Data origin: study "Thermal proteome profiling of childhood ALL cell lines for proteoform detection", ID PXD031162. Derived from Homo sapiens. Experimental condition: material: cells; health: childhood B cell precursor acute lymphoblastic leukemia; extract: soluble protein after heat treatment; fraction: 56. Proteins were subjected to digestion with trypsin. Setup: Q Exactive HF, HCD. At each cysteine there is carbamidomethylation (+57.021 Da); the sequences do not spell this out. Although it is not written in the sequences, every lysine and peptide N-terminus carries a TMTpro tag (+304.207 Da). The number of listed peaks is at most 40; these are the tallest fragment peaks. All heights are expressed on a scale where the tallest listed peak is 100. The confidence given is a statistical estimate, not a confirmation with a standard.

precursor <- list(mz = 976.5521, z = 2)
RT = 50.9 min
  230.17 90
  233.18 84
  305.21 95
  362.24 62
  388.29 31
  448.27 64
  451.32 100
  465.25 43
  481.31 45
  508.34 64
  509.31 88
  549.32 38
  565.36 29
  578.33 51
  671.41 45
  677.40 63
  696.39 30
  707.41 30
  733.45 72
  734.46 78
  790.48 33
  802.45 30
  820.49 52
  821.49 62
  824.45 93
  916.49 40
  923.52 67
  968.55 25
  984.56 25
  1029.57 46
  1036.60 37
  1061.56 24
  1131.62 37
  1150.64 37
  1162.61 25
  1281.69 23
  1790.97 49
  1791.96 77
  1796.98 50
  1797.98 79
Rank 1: E(+14.02)TFQVLNMYGK, strong
Monoisotopic mass: 1951.0734 Da
Mass error: +8.3 ppm
Bonds covered: 10 of 10
Protein's organism: Homo sapiens
Order not shown by the fragments: none
Interpreted peaks:
m/z 305.21: tag ion
m/z 448.27: b1+
m/z 451.32: y1+
m/z 508.34: y2+
m/z 549.32: b2+
m/z 671.41: y3+
m/z 696.39: b3+
m/z 802.45: y4+
m/z 824.45: b4+
m/z 916.49: y5+
m/z 923.52: b5+
m/z 1029.57: y6+
m/z 1036.60: b6+
m/z 1150.64: b7+
m/z 1281.69: b8+